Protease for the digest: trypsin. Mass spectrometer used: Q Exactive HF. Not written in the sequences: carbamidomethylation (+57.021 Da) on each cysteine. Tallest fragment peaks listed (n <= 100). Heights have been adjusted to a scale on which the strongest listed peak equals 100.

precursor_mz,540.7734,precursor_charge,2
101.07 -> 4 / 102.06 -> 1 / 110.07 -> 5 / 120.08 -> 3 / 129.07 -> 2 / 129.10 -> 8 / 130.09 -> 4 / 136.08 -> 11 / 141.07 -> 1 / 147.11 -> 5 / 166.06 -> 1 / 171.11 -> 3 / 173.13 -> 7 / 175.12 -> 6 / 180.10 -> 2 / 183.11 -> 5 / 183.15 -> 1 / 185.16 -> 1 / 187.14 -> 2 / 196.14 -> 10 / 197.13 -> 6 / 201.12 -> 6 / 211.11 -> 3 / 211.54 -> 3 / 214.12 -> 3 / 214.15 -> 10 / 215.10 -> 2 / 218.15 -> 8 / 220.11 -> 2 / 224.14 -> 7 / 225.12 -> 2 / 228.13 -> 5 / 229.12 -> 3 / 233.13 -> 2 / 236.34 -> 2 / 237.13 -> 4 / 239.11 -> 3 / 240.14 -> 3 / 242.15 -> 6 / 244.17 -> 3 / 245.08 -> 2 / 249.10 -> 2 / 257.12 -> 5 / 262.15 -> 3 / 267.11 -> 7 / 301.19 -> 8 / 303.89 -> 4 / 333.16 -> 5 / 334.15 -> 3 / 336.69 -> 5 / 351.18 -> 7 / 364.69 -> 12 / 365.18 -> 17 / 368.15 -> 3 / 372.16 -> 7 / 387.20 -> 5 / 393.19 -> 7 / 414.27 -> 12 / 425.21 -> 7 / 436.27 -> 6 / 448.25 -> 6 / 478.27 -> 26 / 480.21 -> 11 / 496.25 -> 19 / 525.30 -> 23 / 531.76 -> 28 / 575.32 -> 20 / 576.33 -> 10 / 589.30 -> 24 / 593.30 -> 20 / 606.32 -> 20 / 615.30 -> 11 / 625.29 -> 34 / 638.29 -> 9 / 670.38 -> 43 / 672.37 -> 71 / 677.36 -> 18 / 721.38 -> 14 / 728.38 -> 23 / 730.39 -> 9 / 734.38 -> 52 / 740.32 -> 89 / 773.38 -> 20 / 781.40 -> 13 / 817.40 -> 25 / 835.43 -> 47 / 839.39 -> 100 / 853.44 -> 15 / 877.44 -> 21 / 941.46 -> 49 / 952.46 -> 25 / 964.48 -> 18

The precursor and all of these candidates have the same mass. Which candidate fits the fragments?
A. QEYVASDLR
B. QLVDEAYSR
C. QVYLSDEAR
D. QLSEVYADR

B, QLVDEAYSR. Ion types: b and y; matched: 2 for A, 9 for B, 3 for C and 4 for D.

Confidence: very likely
Interpreted peaks:
ion	m/z
a1	101.07
immonium E	102.06
immonium Y	136.08
y1	175.12
a2	214.15
b2-H2O	224.14
b2-NH3	225.12
b2	242.15
y2	262.15
y3	425.21
y4	496.25
precursor-H2O²⁺	531.76
y5	625.29
y6	740.32
y7	839.39
y8	952.46